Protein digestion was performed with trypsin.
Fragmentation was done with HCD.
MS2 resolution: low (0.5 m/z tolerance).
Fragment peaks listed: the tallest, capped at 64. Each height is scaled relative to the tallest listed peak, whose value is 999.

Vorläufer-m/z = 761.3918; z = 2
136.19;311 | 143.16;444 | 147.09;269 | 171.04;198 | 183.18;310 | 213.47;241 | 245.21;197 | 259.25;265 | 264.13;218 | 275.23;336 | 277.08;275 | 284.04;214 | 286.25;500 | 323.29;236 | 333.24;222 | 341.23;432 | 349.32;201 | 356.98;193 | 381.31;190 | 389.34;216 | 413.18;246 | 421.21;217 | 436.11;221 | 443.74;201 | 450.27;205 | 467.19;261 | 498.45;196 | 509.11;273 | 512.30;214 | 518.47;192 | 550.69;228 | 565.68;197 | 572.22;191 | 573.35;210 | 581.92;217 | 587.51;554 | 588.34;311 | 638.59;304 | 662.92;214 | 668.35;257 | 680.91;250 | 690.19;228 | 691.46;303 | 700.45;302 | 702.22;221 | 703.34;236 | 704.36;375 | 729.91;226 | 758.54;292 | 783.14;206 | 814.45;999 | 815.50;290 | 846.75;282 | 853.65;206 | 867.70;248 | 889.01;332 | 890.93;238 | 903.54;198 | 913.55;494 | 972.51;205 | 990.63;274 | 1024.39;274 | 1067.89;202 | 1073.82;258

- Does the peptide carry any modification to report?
  Yes, it carries carbamidomethylation on C5.

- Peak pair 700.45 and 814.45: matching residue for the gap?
  It works out to 114.00, which fits asparagine (N) (residue mass 114.04).

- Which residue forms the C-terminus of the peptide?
  K = lysine.

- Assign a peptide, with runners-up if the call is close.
  AVDYC[+57.0215]VNIGGVVGAK, 0.99

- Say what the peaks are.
  136.19 = Y immonium, 143.16 = a2, 147.09 = y1, 171.04 = b2, 275.23 = y3, 286.25 = b3, 421.21 = a4, 512.30 = y6-H2O, 587.51 = y7, 700.45 = y8, 814.45 = y9, 815.50 = y9 13C, 913.55 = y10

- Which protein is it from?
  SLH family protein (DR_1124, Q9RVA5), residues 273 to 287.